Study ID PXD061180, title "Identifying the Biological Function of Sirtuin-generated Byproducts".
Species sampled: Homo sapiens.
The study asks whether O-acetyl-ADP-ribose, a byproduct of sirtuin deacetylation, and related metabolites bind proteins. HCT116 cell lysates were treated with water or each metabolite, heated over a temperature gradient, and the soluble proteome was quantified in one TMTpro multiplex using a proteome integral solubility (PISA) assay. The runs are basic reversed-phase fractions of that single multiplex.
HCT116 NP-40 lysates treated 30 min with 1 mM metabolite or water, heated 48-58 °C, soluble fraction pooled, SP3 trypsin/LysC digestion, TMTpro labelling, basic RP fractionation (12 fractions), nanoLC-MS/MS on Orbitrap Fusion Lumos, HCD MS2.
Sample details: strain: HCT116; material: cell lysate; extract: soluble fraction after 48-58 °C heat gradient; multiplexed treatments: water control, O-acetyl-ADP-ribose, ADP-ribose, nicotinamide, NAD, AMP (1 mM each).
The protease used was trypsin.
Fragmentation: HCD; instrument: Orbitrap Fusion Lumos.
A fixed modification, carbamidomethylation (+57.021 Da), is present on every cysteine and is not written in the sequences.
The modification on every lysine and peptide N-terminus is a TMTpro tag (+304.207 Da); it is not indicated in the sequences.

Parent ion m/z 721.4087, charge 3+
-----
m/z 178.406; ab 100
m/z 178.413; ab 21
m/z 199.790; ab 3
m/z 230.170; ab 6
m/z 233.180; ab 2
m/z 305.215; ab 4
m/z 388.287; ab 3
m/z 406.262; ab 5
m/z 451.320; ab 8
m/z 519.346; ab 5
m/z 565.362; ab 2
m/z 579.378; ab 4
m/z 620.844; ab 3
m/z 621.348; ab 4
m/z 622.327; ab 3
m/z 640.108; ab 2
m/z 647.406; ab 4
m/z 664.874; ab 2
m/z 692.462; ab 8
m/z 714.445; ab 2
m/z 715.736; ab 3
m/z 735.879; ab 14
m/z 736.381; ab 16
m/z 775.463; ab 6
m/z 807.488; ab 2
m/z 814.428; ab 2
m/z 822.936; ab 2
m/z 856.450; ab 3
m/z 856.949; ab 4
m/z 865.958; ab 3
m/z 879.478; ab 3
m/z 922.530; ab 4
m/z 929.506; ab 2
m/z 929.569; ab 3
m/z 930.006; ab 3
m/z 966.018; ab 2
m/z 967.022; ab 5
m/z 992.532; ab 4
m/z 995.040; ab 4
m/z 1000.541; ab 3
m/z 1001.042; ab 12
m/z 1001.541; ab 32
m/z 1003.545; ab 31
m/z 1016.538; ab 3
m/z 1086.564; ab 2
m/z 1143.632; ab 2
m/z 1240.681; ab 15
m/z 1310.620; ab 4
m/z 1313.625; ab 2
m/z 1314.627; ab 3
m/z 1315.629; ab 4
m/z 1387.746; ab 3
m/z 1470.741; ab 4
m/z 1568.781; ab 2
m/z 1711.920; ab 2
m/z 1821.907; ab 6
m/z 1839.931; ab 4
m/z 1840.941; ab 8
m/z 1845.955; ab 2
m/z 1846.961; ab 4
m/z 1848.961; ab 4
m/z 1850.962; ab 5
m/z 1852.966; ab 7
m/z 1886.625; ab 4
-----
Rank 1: TLQQFPGGSIDLQK plus a sodium ion in place of a proton (+21.982 Da), site not determined, very likely
Protein match: Ethylmalonyl-CoA decarboxylase (ECHDC1, Q9NTX5)
Organism: Homo sapiens
Observed mass: 2161.204 Da
Assigned peaks: 451.320 -> y(1); 579.378 -> y(2); 692.462 -> y(3); 1143.632 -> y(8); 1240.681 -> y(9); 620.844 -> y(9) 2+; 1387.746 -> y(10); 406.262 -> b(1); 519.346 -> b(2); 647.406 -> b(3); 775.463 -> b(4); 922.530 -> b(5); 1470.741 -> b(11); 715.736 -> precursor-NH3 3+; 305.215 -> cleaved tag; 621.348 -> y(9) 2+ isotope